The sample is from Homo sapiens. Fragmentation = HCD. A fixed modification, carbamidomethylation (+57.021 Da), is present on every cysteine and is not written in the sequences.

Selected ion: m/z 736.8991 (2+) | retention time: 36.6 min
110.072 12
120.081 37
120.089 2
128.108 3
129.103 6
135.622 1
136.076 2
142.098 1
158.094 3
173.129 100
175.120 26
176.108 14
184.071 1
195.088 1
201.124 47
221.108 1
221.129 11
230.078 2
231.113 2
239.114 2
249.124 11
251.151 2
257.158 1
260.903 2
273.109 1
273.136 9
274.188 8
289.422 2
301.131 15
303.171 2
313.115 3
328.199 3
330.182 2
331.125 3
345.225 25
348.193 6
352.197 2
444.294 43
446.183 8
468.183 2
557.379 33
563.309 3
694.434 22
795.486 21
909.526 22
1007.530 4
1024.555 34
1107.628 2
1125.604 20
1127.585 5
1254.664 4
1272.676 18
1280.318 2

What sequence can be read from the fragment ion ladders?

For the precursor at m/z 736.8991 in charge state 2+, the neutral mass is 1471.784 Da.

Reading from the C-terminal end, the y series starts at water plus a proton (19.018):
y1 175.120: +156.102 = R
y2 274.188: +99.068 = V
y3 345.225: +71.037 = A
y4 444.294: +99.069 = V
y5 557.379: +113.085 = L/I
y6 694.434: +137.055 = H
y7 795.486: +101.052 = T
y8 909.526: +114.040 = N
y9 1024.555: +115.029 = maybe D
y10 1125.604: +101.049 = T
y11 1272.676: +147.072 = F
Difference between MH+ and the last y ion: 200.11 = a gap consistent with L/I + S, or T + V

Starting from a proton (1.007), the b series reads from the N-terminus:
b2 201.124: +200.117 = a gap consistent with L/I + S, or T + V
b3 348.193: +147.069 = F

These singly charged ions give only part of the sequence: [gap 200.117]FT[gap 115.029]NTHLVAVR. L is written for L/I.

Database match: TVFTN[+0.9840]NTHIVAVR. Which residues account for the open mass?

- TV: calculated 200.116, observed 200.117
- N[+0.9840]: calculated 115.027, observed 115.029
Calculated mass 1471.778 Da; observed 1471.784 Da.

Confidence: very likely
Peaks accounted for: [(110.072, "H immonium"), (120.081, "F immonium"), (158.094, "y1-NH3"), (173.129, "a2"), (175.120, "y1"), (201.124, "b2"), (221.129, "internal FT-CO"), (230.078, "internal N[+0.9840]N"), (231.113, "internal FT-H2O"), (239.114, "internal TH"), (249.124, "internal FT"), (251.151, "internal HI"), (257.158, "y2-NH3"), (274.188, "y2"), (313.115, "internal TN[+0.9840]N-H2O"), (328.199, "y3-NH3"), (330.182, "b3-H2O"), (331.125, "internal TN[+0.9840]N"), (345.225, "y3"), (348.193, "b3"), (352.197, "internal THI"), (444.294, "y4"), (468.183, "internal N[+0.9840]NTH"), (557.379, "y5"), (563.309, "y10++"), (694.434, "y6"), (795.486, "y7"), (909.526, "y8"), (1007.530, "y9-NH3"), (1024.555, "y9"), (1125.604, "y10"), (1254.664, "y11-H2O"), (1272.676, "y11")]